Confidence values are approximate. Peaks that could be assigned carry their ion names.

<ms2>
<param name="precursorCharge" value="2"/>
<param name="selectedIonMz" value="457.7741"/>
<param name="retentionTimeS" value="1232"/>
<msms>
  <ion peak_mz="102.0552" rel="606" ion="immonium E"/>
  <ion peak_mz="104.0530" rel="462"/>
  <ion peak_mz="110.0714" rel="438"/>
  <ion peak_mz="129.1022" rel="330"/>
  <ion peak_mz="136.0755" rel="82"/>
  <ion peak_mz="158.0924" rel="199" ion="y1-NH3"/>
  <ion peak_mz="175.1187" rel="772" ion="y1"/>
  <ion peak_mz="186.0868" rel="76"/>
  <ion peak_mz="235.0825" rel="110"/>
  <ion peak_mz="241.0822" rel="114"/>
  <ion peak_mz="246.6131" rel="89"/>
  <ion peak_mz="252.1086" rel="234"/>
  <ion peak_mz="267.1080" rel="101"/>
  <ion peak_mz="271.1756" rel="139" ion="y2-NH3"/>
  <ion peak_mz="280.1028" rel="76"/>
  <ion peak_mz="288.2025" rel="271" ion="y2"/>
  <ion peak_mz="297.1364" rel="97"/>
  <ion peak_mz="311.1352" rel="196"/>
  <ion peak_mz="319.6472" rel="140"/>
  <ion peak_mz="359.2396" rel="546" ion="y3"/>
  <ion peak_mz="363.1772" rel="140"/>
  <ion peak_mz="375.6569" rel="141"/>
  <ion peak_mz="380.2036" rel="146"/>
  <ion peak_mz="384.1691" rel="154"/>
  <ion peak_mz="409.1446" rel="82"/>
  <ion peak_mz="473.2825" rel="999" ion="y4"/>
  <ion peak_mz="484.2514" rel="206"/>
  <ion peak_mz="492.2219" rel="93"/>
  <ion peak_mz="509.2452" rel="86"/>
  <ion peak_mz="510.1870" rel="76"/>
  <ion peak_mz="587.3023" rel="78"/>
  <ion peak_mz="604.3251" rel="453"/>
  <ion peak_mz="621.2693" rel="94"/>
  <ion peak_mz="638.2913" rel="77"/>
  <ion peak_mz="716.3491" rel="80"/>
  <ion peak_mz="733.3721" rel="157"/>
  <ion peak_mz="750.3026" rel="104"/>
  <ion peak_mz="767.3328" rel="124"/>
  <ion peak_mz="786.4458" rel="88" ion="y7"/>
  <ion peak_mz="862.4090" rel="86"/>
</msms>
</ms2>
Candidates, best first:
  KELANAIR | 99%
Modified residues: none; Chemical formula: C39H71N13O12; Precursor error: -0.9 ppm; Intensity explained: 42%; Cleavages seen: 5 of 7; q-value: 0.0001; Residues the ladder does not order: E2-A4

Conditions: The digest was prepared with trypsin. Spectra were acquired on Q Exactive HF.